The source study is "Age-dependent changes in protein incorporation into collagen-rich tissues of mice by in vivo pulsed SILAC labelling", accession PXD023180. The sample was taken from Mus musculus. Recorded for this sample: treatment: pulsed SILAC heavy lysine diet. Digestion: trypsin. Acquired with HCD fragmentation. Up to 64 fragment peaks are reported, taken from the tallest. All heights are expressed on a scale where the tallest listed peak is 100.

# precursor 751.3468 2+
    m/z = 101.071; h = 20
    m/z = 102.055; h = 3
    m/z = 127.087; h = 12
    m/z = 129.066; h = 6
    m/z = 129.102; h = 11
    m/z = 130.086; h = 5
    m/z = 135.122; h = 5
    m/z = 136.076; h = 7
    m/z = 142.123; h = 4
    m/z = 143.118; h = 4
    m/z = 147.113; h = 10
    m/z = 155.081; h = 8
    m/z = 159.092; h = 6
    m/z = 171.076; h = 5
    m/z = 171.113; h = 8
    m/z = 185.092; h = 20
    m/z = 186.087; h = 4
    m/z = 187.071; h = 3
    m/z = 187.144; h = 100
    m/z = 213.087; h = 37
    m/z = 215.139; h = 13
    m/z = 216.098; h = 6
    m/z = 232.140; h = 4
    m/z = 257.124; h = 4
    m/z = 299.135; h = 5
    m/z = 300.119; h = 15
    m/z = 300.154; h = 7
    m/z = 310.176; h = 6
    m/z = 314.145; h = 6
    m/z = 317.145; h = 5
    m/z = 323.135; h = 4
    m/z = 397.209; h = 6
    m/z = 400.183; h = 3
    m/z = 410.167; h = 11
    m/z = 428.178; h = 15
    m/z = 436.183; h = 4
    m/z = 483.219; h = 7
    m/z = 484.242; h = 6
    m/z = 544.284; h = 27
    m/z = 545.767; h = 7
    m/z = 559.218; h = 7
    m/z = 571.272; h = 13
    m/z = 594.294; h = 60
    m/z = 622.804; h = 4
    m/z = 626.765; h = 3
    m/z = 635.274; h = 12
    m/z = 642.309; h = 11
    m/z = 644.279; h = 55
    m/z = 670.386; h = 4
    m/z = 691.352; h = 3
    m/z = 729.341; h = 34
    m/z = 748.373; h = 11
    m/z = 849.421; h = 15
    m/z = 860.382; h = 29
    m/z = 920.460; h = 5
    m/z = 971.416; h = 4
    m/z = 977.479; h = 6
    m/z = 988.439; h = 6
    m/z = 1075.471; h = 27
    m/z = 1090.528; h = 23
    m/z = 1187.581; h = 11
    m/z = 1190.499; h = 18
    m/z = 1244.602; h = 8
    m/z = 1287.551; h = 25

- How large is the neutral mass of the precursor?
  Using (m/z − 1.00728) × 2, the mass is 1500.679 Da.

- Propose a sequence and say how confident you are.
  TIPDSQMSASSSYK (confidence 99%)

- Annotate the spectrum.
  101.071 Q immonium, 129.102 y1-H2O, 130.086 y1-NH3, 136.076 Y immonium, 147.113 y1, 185.092 int PD-CO, 187.144 a2, 213.087 int PD, 215.139 b2, 216.098 int SQ, 300.119 int PDS, 310.176 y2, 397.209 y3, 428.178 int PDSQ, 484.242 y4, 559.218 int PDSQM, 571.272 y5, 635.274 y12-H2O²⁺, 642.309 b6, 644.279 y12²⁺, 729.341 y7, 860.382 b8, 971.416 y9-NH3, 988.439 y9, 1075.471 y10, 1190.499 y11, 1287.551 y12

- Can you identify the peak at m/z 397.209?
  m/z 397.209 is identified as y3, representing the last 3 residues (SYK), charge 1+.